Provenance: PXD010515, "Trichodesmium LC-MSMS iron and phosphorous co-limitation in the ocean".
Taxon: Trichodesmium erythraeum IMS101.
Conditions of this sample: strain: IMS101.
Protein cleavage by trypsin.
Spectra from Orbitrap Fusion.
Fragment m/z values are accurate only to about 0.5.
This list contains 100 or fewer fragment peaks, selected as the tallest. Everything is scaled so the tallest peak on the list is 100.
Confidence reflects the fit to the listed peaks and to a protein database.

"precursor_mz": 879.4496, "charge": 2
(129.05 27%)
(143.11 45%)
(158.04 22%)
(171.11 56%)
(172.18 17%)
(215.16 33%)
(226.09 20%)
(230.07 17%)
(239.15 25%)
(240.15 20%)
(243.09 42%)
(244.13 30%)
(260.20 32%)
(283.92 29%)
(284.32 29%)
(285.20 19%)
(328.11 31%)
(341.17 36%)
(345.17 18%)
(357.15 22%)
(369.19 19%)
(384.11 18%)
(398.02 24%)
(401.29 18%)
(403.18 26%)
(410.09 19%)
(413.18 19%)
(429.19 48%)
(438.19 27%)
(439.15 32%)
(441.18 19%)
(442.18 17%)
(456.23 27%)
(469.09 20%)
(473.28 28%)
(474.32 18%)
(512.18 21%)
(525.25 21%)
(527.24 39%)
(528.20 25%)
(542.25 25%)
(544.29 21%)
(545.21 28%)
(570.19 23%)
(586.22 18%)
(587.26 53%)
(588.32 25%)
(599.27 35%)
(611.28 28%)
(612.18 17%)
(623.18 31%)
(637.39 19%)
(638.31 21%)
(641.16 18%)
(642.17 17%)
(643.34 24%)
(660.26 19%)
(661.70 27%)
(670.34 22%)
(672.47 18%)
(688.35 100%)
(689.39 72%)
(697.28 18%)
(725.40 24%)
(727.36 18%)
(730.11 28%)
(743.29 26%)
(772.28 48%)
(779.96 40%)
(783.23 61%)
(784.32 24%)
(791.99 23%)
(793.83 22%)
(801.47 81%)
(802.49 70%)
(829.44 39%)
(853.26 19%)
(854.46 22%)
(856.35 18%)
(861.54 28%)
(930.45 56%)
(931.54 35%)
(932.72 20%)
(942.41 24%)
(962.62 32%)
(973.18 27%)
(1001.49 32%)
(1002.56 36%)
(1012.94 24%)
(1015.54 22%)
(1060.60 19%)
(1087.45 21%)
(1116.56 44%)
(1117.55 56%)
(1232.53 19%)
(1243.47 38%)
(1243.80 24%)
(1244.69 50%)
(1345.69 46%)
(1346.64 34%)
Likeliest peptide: GIIENDDAEITNNVIK
Probability correct: 0.99
Mods: none; Formula: C74H124N20O29; Intensity explained: 28%; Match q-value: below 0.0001; Neutral mass: 1756.885 Da; Stretches of unproven order: G1-I2, I3-E4, N13-V14, I15-K16
Fragment matches:
* 260.20 = y2
* 473.28 = y4
* 587.26 = y5
* 688.35 = y6
* 801.47 = y7
* 930.45 = y8
* 1001.49 = y9
* 1116.56 = y10
* 1345.69 = y12
* 171.11 = b2
* 413.18 = b4
* 527.24 = b5
* 129.05 = y1-H2O
* 341.17 = y3-H2O
* 456.23 = y4-NH3
* 670.34 = y6-H2O
* 143.11 = a2
* 588.32 = y5 isotope
* 931.54 = y8 isotope
* 1346.64 = y12 isotope